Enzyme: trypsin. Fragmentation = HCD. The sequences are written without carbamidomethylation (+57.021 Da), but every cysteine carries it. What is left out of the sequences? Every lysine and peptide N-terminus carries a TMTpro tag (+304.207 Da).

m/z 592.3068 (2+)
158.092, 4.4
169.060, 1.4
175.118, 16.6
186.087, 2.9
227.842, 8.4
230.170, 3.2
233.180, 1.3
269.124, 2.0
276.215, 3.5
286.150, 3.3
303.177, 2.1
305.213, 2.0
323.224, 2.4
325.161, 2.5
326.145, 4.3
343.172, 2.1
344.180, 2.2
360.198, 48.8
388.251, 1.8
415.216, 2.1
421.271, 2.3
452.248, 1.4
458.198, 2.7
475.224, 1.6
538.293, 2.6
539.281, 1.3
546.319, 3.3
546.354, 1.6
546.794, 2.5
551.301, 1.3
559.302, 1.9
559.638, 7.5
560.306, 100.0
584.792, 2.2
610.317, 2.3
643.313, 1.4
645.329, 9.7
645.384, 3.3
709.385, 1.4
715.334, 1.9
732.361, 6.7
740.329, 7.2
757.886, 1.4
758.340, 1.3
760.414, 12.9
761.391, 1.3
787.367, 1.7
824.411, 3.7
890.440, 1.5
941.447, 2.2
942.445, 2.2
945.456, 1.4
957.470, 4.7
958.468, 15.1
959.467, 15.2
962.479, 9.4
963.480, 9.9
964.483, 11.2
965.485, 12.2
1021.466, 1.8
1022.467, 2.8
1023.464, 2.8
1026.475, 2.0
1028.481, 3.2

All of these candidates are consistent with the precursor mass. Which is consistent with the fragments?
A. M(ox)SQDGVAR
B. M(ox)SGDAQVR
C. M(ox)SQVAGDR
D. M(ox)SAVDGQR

Option D. b and y ions matched to peaks: 5 for A, 5 for B, 5 for C and 11 for D.

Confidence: 99%
Marked peaks: 158.092 -> y1-NH3, 175.118 -> y1, 286.150 -> y2-NH3, 303.177 -> y2, 305.213 -> tag ion, 343.172 -> y3-NH3, 360.198 -> y3, 452.248 -> b1, 458.198 -> y4-NH3, 475.224 -> y4, 539.281 -> b2, 546.319 -> b3-CH4SO, 560.306 -> p-CH4SO(2+), 610.317 -> b3, 645.329 -> y6, 645.384 -> b4-CH4SO, 709.385 -> b4, 715.334 -> y7-NH3, 732.361 -> y7, 760.414 -> b5-CH4SO, 824.411 -> b5